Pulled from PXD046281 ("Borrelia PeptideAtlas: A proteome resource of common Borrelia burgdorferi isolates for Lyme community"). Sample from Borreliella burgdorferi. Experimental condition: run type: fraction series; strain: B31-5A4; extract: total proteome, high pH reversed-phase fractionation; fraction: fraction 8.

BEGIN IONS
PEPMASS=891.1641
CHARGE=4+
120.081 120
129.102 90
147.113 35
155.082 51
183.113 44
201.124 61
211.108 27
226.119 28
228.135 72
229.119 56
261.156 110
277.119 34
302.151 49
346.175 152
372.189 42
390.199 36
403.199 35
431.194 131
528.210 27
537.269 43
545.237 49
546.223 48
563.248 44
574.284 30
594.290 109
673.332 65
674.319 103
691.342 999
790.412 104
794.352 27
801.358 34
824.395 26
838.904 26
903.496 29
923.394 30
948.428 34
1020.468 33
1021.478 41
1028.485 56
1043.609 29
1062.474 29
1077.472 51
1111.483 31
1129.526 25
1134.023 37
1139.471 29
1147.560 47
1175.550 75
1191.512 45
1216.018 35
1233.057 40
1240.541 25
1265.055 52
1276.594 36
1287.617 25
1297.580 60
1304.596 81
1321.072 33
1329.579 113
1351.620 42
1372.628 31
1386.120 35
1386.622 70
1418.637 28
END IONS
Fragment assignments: nothing assigned
Assignment: not identified